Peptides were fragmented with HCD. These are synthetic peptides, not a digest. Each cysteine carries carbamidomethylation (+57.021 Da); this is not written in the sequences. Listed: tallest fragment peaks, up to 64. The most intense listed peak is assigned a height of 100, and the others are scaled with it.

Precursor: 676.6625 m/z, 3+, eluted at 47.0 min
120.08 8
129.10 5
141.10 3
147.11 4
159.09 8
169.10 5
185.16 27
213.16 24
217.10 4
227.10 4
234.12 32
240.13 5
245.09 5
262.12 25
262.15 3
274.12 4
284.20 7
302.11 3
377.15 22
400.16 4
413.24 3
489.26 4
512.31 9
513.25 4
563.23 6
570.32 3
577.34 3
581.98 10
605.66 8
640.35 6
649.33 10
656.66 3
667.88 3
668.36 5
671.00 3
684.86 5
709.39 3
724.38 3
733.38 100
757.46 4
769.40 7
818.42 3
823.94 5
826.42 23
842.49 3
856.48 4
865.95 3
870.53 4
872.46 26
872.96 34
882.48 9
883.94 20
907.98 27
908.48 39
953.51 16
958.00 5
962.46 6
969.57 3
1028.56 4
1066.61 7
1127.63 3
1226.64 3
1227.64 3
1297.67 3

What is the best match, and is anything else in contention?
NFDWPAACIALEQHLSR
Estimated probability: 99%

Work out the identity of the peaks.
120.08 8 imm F
129.10 5 unassigned
141.10 3 int(PA-CO)
147.11 4 unassigned
159.09 8 imm W
169.10 5 int(PA)
185.16 27 unassigned
213.16 24 unassigned
217.10 4 unassigned
227.10 4 unassigned
234.12 32 a2
240.13 5 int(PAA)
245.09 5 b2-NH3
262.12 25 b2
262.15 3 y2
274.12 4 int(DW-CO)
284.20 7 unassigned
302.11 3 int(DW)
377.15 22 b3
400.16 4 int(PAAC)
413.24 3 unassigned
489.26 4 unassigned
512.31 9 unassigned
513.25 4 int(PAACI)
563.23 6 b4
570.32 3 unassigned
577.34 3 unassigned
581.98 10 unassigned
605.66 8 unassigned
640.35 6 y5
649.33 10 y11 2+
656.66 3 unassigned
667.88 3 unassigned
668.36 5 unassigned
671.00 3 unassigned
684.86 5 y12 2+
709.39 3 unassigned
724.38 3 y13-H2O 2+
733.38 100 y13 2+
757.46 4 unassigned
769.40 7 y6
818.42 3 unassigned
823.94 5 unassigned
826.42 23 y14 2+
842.49 3 unassigned
856.48 4 unassigned
865.95 3 unassigned
870.53 4 unassigned
872.46 26 unassigned
872.96 34 unassigned
882.48 9 y7
883.94 20 unassigned
907.98 27 unassigned
908.48 39 unassigned
953.51 16 y8
958.00 5 unassigned
962.46 6 unassigned
969.57 3 unassigned
1028.56 4 unassigned
1066.61 7 y9
1127.63 3 unassigned
1226.64 3 y10
1227.64 3 y10 iso1
1297.67 3 y11